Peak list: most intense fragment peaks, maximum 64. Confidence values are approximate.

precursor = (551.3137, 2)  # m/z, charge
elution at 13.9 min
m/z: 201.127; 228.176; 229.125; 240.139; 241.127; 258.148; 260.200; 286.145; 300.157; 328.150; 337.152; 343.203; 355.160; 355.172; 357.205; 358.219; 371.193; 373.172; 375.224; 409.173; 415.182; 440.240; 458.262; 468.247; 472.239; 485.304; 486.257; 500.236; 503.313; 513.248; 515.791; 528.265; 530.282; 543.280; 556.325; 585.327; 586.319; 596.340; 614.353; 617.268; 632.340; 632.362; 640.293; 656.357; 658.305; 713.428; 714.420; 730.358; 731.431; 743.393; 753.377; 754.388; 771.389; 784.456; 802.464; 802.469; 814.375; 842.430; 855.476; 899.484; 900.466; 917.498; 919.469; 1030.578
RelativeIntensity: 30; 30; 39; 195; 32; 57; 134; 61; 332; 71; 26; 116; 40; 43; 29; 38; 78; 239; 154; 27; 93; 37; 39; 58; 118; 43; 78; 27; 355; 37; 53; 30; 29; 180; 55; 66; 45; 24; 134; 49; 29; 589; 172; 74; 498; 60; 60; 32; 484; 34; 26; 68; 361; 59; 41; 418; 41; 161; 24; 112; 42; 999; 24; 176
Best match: ALDAVEKDLK
Match confidence: 99%
Formula: C48H84N12O17
Precursor mass error: +4.6 ppm
Matched intensity: 63%
Bond coverage: 8 of 9
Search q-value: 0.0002
Precursor neutral mass: 1100.613 Da
Stretches of unproven order: L9-K10
Fragment matches: 260.20 is y2; 300.16 is b3; 355.16 is int(EKD-H2O); 371.19 is b4; 373.17 is int(EKD); 375.22 is y3; 415.18 is int(DAVE); 472.24 is int(VEKD); 485.30 is y4-H2O; 486.26 is int(EKDL); 503.31 is y4; 515.79 is y9++; 614.35 is y5-H2O; 632.36 is y5; 713.43 is y6-H2O; 731.43 is y6; 784.46 is y7-H2O; 802.47 is y7; 842.43 is b8; 899.48 is y8-H2O; 900.47 is y8-NH3; 917.50 is y8; 1030.58 is y9

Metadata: Digestion protease: trypsin. Measurements were performed with timsTOF Pro as the instrument.